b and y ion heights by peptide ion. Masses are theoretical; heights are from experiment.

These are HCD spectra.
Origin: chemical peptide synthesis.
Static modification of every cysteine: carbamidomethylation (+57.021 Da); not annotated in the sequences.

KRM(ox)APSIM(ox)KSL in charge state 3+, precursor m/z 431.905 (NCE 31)
132.102 100 y1
219.134 99 y2
252.142 40 b4++
300.668 43 b5++
344.184 58 b6++
347.229 54 y3
396.220 33 y7++
400.726 29 b7++
432.239 81 b3
494.264 79 y4
503.276 79 b4
538.291 27 b9++
581.807 26 b10++
607.348 34 y5
687.361 20 b6
694.380 32 y6
791.433 26 y7
800.445 51 b7
947.480 22 b8

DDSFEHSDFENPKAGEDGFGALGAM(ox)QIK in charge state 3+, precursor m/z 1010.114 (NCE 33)
147.113 28 y1
231.061 23 b2
260.197 27 y2
318.093 32 b3
388.255 13 y3
535.291 24 y4
594.204 11 b5
606.328 8 y5
663.349 41 y6
731.263 46 b6
776.433 26 y7
810.334 22 b14++
818.295 28 b7
847.471 8 y8
853.433 34 y17++
904.492 34 y9
910.454 9 y18++
933.322 34 b8
960.880 14 b17++
1051.560 11 y10
1080.391 22 b9
1091.435 8 b20++
1108.582 35 y11
1126.954 9 b21++
1149.539 18 y22++
1209.433 58 b10
1223.609 16 y12
1247.525 11 b24++
1323.476 100 b11
1409.673 27 y14
1480.710 32 y15

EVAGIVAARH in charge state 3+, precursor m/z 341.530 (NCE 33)
156.077 68 y1
227.630 3 y4++
229.118 2 b2
277.164 10 y5++
312.178 2 y2
383.215 30 y3
454.252 100 y4
553.320 75 y5
666.405 3 y6
723.426 4 y7

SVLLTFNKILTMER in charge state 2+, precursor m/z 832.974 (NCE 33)
175.119 25 y1
187.108 65 b2
300.192 84 b3
304.162 4 y2
413.276 11 b4
435.202 8 y3
502.781 5 y8++
514.324 8 b5
536.250 19 y4
576.316 9 y9++
626.840 31 y10++
649.334 40 y5
683.382 29 y11++
739.924 52 y12++
762.418 43 y6
789.458 4 y13++
890.513 28 y7
903.530 2 b8
1004.556 50 y8
1016.614 6 b9
1151.624 68 y9
1252.672 100 y10
1365.756 40 y11
1478.840 19 y12

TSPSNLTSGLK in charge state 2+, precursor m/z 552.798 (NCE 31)
147.113 8 y1
189.087 14 b2
286.140 1 b3
317.218 1 y3
373.172 1 b4
404.250 2 y4
458.759 100 y9++
502.275 6 y10++
505.298 5 y5
618.382 3 y6
732.425 7 y7
819.457 12 y8
916.510 23 y9

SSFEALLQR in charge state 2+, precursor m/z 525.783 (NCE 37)
175.071 11 b2
175.119 21 y1
303.178 14 y2
322.140 3 b3
416.262 31 y3
529.346 36 y4
600.383 100 y5
729.425 73 y6
876.494 32 y7
963.526 3 y8

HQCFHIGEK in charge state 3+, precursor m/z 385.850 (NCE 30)
147.113 53 y1
266.125 30 b2
276.155 18 y2
292.164 11 y5++
333.177 64 y3
355.645 100 b5++
365.698 5 y6++
412.187 13 b6++
426.155 24 b3
440.698 30 b7++
445.713 5 y7++
446.261 47 y4
505.219 12 b8++
573.224 52 b4
583.320 19 y5
710.283 47 b5
730.388 7 y6
890.419 5 y7

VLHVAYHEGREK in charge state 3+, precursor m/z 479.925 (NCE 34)
147.113 58 y1
213.160 12 b2
350.219 23 b3
378.193 28 y6++
459.725 20 y7++
489.278 34 y4
495.244 49 y8++
544.778 81 y9++
613.307 100 y10++
618.321 52 y5
669.849 22 y11++
755.379 23 y6
918.443 11 y7
989.480 46 y8

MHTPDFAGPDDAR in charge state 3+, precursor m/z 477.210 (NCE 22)
175.119 2 y1
246.156 16 y2
269.107 5 b2
287.135 96 y5++
291.621 2 b5++
315.646 72 y6++
351.164 20 y7++
361.183 8 y3
365.155 9 b6++
370.154 11 b3
400.673 27 b7++
424.698 1 y8++
429.184 9 b8++
476.210 21 y4
477.711 14 b9++
530.738 1 y10++
573.263 69 y5
582.234 19 b5
630.284 100 y6
701.321 19 y7
729.302 41 b6
800.340 20 b7
857.361 18 b8

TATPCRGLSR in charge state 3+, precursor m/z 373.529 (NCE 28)
173.092 27 b2
175.119 5 y1
262.151 1 y2
274.140 3 b3
294.682 2 y5++
374.698 9 y6++
423.224 100 y7++
432.257 4 y4
473.748 94 y8++
509.267 35 y9++
588.358 1 y5
845.441 1 y7